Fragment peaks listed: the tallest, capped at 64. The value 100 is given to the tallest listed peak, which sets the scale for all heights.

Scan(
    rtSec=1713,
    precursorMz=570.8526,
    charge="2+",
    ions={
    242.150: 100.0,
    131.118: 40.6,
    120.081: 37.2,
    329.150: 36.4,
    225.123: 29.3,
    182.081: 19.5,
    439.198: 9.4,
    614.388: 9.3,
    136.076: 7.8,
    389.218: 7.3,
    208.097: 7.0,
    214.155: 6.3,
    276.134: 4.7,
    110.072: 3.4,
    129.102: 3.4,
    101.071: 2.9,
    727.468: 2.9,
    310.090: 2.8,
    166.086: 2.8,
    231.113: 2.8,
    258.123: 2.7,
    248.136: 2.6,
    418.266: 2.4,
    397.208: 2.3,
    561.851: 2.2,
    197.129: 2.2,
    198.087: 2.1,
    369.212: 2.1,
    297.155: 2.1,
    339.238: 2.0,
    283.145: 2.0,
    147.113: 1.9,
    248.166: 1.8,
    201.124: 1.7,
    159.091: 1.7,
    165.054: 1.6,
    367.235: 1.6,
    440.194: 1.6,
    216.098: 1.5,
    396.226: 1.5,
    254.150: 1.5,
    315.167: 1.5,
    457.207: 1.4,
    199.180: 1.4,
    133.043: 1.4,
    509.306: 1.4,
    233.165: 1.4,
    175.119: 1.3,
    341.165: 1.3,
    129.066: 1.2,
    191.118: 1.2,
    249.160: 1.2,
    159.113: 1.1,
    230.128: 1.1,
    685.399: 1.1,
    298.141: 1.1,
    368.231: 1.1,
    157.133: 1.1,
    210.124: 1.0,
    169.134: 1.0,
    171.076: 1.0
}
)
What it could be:
* QSVVIPVGITK, probability 90%
Elemental formula: C52H93N13O15
Error: -0.7 ppm
Bond coverage: 6 of 10
Taxon: Saccharomyces cerevisiae
Observed mass: 1139.691 Da
Termini: one end was not made by the enzyme
Residues whose order the peaks leave open: Q1-S2, P6-V7, G8-T10
Peaks accounted for: a1 (101.071) | y1-H2O (129.102) | y1 (147.113) | b2-H2O (198.087) | b2 (216.098) | b3-H2O (297.155) | b3-NH3 (298.141) | b3 (315.167) | b4-H2O (396.226) | b4-NH3 (397.208) | y4 (418.266) | b5-H2O (509.306) | prec-H2O(2+) (561.851) | y6 (614.388) | y7 (727.468)

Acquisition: The sample is from Saccharomyces cerevisiae. Sample details: material: affinity-purified protein complexes from cell lysate; medium: YPD rich medium; time: grown to OD600 1.0; extract: anti-FLAG or IgG bead affinity purification, on-bead trypsin digest. Digestion: trypsin. Instrument: Q Exactive HF; fragmentation: HCD.